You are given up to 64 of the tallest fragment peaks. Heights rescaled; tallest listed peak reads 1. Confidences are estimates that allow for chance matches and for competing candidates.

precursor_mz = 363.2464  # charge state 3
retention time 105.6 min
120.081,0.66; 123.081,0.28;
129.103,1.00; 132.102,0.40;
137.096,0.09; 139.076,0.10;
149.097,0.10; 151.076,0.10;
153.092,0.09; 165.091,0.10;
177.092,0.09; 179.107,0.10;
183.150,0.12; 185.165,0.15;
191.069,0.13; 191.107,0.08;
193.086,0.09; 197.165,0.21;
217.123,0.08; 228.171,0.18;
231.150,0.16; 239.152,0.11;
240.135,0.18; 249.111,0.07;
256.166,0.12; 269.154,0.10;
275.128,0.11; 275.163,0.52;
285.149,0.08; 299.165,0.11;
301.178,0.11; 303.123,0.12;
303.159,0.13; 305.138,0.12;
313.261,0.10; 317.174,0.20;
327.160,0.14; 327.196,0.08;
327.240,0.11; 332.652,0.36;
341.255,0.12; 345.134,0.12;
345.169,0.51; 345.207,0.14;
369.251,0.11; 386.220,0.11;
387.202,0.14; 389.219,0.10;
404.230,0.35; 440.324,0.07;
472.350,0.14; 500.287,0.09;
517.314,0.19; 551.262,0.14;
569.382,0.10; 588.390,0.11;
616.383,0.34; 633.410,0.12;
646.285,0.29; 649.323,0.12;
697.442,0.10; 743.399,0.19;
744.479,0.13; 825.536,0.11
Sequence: KQFLVKVLI
ID confidence: 0.99
Elemental formula: C54H94N12O11 | Explained intensity: 31% | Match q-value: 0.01 | Protein match: Serine/threonine-protein phosphatase 2A 56 kDa regulatory subunit epsilon isoform (PPP2R5E, Q16537) | Protein positions: 261-269 | Organism: Homo sapiens | Observed mass: 1086.717 Da | Residues whose order the peaks leave open: K1-F3, V7-L8
Peak identities:
ion	m/z
b2-H2O++	120.081
y1	132.102
b3	404.230
b5	616.383
b4	517.314
b2-NH3	240.135
y4	472.350
b3-NH3	387.202
b6	744.479
internal-LVK	341.255
a5	588.390
b7-H2O	825.536
internal-VKV	327.240
b3-H2O	386.220
b2-H2O	239.152
internal-QFL	389.219
b4-NH3	500.287
internal-LVKV	440.324

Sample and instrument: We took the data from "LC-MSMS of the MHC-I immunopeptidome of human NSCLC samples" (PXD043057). Sample from Homo sapiens. Sample conditions: material: lung tumor tissue; clinical group: non-small cell lung carcinoma; extract: MHC class I immunoprecipitation (W6/32), eluted peptides. No protease was added before measurement. MS/MS acquired on orbitrap.